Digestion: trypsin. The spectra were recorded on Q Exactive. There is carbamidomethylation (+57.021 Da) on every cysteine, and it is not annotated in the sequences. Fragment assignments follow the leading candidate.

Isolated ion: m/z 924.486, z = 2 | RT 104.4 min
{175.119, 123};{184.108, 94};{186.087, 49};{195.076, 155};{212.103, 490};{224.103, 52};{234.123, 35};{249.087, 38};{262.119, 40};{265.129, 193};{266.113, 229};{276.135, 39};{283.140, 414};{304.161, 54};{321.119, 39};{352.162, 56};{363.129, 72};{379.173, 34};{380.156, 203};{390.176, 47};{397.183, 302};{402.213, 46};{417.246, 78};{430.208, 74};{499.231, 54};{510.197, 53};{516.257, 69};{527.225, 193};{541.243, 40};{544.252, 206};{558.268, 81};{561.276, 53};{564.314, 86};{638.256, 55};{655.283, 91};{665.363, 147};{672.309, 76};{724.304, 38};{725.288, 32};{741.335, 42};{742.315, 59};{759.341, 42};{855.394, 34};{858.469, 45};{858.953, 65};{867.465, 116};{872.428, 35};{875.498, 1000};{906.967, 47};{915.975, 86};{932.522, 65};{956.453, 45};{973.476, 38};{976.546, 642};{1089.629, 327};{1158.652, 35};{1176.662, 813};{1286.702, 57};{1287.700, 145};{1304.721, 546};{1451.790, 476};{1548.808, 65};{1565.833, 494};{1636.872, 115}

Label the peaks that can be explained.
y1 (175.119), y2 (304.161), int NFQ (390.176), y3 (417.246), y4 (564.314), y5 (665.363), b7-H2O (741.335), b7-NH3 (742.315), b7 (759.341), b8-NH3 (855.394), y7-NH3 (858.469), y15-NH3++ (858.953), y15++ (867.465), b8 (872.428), y7 (875.498), precursor-NH3++ (915.975), b9-NH3 (956.453), b9 (973.476), y8 (976.546), y9 (1089.629)

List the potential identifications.
NSANFQPLTPITFLER 0.90

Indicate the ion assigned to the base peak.
Ion: y7. m/z: 875.498. Corresponds to the last 7 residues (PITFLER), charge 1+.

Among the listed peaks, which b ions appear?
b7, b8 and b9.

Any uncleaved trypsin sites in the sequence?
Zero.